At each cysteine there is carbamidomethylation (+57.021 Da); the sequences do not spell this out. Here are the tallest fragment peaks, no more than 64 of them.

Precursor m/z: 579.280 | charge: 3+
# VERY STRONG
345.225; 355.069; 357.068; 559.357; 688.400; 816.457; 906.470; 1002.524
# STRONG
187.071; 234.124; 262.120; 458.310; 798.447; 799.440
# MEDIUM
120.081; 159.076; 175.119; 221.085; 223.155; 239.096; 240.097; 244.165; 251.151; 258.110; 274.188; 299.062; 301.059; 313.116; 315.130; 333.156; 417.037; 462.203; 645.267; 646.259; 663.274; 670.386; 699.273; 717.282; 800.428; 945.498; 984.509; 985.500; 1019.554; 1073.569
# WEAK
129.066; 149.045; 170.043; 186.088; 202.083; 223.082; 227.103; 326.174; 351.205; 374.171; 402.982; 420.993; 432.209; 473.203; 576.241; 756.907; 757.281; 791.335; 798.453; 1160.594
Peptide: NFAENSAGEQETLAVR (0.99)
Modified residues: none
Precursor neutral mass: 1734.818 Da
Peaks accounted for: 175.12 y1 | 274.19 y2 | 345.23 y3 | 458.31 y4 | 559.36 y5 | 688.40 y6 | 816.46 y7 | 945.50 y8 | 1002.52 y9 | 1073.57 y10 | 1160.59 y11 | 262.12 b2 | 333.16 b3 | 462.20 b4 | 576.24 b5 | 663.27 b6 | 791.34 b8 | 670.39 y6-H2O | 798.45 y7-H2O | 799.44 y7-NH3 | 984.51 y9-H2O | 985.50 y9-NH3 | 645.27 b6-H2O | 717.28 b7-NH3 | 234.12 a2 | 129.07 int AG | 159.08 int SA | 187.07 int GE | 202.08 int NS | 240.10 int EQ-H2O | 258.11 int EQ | 315.13 int AEN | 120.08 imm(F)

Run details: Organisms in this study: Spodoptera frugiperda and Trichoplusia ni. Conditions of this sample: strain: High Five; material: cells; extract: tryptic peptides, high pH reversed-phase prefractionated; method: MaxQuant Andromeda peak list, HCD FTMS. The sample was digested using trypsin. These are deconvoluted peaks, so an ion of higher charge, the precursor included, can appear at its 1+ m/z.